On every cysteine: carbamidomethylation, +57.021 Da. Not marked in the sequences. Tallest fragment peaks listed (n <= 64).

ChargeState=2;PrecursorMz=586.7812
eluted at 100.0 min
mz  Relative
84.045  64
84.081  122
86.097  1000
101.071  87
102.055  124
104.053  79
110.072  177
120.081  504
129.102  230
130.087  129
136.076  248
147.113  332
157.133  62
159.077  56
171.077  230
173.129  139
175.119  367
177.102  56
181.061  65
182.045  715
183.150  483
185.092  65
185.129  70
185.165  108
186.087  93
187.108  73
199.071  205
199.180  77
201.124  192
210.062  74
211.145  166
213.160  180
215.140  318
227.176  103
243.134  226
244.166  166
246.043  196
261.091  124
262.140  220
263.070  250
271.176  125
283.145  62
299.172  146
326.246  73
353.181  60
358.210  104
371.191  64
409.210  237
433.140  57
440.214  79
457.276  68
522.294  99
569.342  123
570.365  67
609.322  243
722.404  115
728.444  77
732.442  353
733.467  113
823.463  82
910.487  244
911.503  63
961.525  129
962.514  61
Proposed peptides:
#1 DM[Oxidation]STISLFDK: firm, 99%
Modified residues: oxidation on M2; Chemical formula: C50H81N11O19S; Calculated mass: 1171.5431 Da; Bonds covered: 8 of 9; From protein: Chloride channel protein CLC-d (CELE_F28B3.10, Q95R11); Protein's organism: Caenorhabditis elegans; Neutral mass: 1171.548 Da; Order not shown by the fragments: D1-M2
Ions assigned: 84.081 (imm(K-NH3)) | 86.097 (imm(L/I)) | 104.053 (imm(M)) | 120.081 (imm(F)) | 129.102 (y1-H2O) | 130.087 (y1-NH3) | 147.113 (y1) | 199.071 (b2-CH4SO) | 262.140 (y2) | 263.070 (b2) | 409.210 (y3) | 433.140 (b4-H2O) | 522.294 (y4) | 609.322 (y5) | 722.404 (y6) | 823.463 (y7) | 910.487 (y8)

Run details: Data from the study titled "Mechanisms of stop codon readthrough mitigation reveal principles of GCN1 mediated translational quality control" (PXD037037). The study's record names Caenorhabditis elegans and Homo sapiens. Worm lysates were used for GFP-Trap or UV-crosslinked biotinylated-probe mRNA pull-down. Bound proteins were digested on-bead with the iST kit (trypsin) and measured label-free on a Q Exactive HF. Enzyme: trypsin. Acquisition details: instrument Q Exactive HF, fragmentation HCD.